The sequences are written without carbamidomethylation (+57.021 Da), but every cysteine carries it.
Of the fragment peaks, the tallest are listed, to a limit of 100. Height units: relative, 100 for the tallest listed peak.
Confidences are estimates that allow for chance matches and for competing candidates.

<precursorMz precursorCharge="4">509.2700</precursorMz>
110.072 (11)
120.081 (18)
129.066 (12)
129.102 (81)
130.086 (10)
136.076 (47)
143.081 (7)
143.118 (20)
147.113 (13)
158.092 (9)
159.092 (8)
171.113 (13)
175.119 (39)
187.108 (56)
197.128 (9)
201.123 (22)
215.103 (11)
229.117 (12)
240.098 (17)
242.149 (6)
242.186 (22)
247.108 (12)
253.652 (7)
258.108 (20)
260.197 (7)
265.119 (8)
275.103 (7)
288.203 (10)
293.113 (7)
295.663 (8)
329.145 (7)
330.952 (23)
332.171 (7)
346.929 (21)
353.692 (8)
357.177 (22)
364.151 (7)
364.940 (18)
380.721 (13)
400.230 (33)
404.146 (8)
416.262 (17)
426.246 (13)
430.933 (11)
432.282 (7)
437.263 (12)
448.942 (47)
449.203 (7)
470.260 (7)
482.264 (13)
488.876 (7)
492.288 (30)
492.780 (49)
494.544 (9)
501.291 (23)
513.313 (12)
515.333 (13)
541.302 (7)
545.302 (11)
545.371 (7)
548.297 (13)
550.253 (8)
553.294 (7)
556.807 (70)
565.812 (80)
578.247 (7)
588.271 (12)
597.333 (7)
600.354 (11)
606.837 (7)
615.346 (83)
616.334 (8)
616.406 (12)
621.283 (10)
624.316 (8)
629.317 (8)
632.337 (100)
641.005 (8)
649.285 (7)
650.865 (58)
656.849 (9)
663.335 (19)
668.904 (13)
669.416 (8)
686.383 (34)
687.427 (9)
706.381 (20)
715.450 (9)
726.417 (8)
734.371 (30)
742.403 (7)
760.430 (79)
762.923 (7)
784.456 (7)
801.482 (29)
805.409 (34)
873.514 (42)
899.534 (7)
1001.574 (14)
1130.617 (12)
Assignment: LQEYEAAVEQLKSEQIR (99%)
Modifications: none
Error: +3.9 ppm
Explained intensity: 54%
Order not shown by the fragments: L1-Q2, E3-E5
Peak assignments: 136.076 is imm Y, 143.081 is internal AA, 143.118 is internal AV-CO, 158.092 is y1-NH3, 171.113 is internal AV, 175.119 is y1, 201.123 is internal VE-CO, 229.117 is internal VE, 240.098 is internal QE-H2O, 242.149 is b2, 242.186 is internal LK, 258.108 is internal QE, 265.119 is internal EY-CO, 275.103 is internal EY-H2O, 288.203 is y2, 293.113 is internal EY, 357.177 is internal VEQ, 364.151 is internal YEA, 380.721 is y6^2, 416.262 is y3, 437.263 is y7^2, 470.260 is internal VEQL, 492.288 is y8-H2O^2, 492.780 is y8-NH3^2, 501.291 is y8^2, 545.302 is y4, 556.807 is y9-H2O^2, 565.812 is y9^2, 606.837 is y10-NH3^2, 615.346 is y10^2, 632.337 is y5, 650.865 is y11^2, 686.383 is y12^2, 760.430 is y6, 873.514 is y7, 1001.574 is y8, 1130.617 is y9

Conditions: Taxon: Homo sapiens. Acquired with HCD fragmentation.